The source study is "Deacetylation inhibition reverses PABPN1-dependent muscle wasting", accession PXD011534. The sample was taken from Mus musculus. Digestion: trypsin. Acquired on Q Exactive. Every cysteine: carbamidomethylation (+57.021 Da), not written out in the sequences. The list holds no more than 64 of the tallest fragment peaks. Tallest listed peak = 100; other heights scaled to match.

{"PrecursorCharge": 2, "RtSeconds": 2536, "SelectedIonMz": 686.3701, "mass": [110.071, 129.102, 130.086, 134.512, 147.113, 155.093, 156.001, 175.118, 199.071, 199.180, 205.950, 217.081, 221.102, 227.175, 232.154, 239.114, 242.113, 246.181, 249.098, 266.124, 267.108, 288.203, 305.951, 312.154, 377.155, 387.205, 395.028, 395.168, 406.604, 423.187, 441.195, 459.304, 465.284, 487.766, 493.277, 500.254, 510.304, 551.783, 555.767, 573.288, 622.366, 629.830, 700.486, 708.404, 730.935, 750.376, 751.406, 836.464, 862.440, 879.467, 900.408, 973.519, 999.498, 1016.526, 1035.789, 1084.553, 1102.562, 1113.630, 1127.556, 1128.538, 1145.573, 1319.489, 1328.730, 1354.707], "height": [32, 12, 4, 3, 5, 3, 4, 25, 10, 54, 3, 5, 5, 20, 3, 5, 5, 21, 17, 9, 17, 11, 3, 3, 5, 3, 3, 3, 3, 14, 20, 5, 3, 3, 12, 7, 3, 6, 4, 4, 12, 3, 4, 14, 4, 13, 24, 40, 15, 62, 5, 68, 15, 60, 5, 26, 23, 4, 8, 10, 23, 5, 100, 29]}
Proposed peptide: LIEHQEYK[Carbamyl]IR
Posterior probability: 0.90
Mass error: -3.6 ppm
Share of listed intensity explained: 50%
Cleavages seen: 9 of 9
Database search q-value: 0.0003
Observed mass: 1370.726 Da
Order not shown by the fragments: none
Labelled peaks: y1 +R = 175.12, y2 +I = 288.20, y3 +K[Carbamyl] = 459.30, y4 +Y = 622.37, y5 +E = 751.41, y6 +Q = 879.47, y7 +H = 1016.53, y8 +E = 1145.57, y8 2+ = 573.29, y9 2+ +I = 629.83, b2 +LI = 227.18, b4 +EH = 493.28, b6 +QE = 750.38, y6-NH3 = 862.44, y7-NH3 = 999.50, y7-NH3 2+ = 500.25, y8-H2O = 1127.56, y8-NH3 = 1128.54, a2 = 199.18, a4 = 465.28, int EH-CO = 239.11, int EH-H2O = 249.10, int HQ = 266.12, int EH = 267.11, int EHQ-H2O = 377.16, int EHQ = 395.17, imm. H = 110.07